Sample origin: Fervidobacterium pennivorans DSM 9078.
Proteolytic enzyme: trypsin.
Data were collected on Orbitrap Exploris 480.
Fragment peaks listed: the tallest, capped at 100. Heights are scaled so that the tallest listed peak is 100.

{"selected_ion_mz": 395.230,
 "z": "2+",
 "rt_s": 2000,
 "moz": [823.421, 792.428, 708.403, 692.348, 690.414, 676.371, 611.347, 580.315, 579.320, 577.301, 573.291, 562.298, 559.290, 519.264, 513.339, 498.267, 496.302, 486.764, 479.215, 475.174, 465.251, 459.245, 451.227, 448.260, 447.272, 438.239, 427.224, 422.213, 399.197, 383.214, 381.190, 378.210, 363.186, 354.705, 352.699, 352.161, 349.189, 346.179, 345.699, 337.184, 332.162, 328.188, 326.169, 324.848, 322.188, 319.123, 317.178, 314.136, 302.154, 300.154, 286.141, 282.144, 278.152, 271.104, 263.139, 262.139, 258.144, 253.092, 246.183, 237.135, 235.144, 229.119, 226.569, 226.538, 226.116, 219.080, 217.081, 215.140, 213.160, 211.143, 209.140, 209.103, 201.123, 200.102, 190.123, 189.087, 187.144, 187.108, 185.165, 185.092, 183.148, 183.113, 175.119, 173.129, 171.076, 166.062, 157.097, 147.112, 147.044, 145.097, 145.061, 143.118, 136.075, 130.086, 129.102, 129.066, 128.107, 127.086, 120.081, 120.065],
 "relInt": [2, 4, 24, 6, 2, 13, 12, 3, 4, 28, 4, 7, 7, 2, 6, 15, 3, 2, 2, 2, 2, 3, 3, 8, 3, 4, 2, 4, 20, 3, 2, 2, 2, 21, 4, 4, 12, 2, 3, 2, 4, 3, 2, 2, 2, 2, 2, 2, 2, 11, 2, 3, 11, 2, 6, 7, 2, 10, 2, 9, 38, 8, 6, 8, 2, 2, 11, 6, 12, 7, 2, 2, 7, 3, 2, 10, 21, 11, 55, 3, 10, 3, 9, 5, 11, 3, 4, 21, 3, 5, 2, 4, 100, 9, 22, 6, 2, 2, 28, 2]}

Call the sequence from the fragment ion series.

Precursor (2+) at m/z 395.230: neutral mass 788.445 Da.

y ions: C-terminus first, starting mass water plus a proton (19.018):
y1 147.112: +128.094 = K
y2 278.152: +131.040 = M
y3 349.189: +71.037 = A
y4 448.260: +99.071 = V
y5 577.301: +129.041 = E
y6 676.371: +99.070 = V
The whole peptide (MH+) lies 113.08 above the last y ion, matching L/I

The matched peptide reads LVEVAMK and has a calculated mass of 788.447 Da. Note that the steps do not separate L from I.

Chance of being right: 99%
Marked peaks:
a2+: 185.165
y5+: 577.301
y1-H2O+: 129.102
y1+: 147.112
y6+: 676.371
y3+: 349.189
b2+: 213.160
y2+: 278.152
internal EVA: 300.154
y1-NH3+: 130.086
y4+: 448.260
y5-H2O+: 559.290
y3-NH3+: 332.162
internal EVA-H2O: 282.144
internal VEV: 328.188
internal VAM: 302.154
Probably mixed in: YVTDPLVHDK (3+, m/z 396.21): y2+ 262.139, b2+ 263.139, y3+ 399.197, b4+ 479.215, y4+ 498.267, y5+ 611.347, y6+ 708.403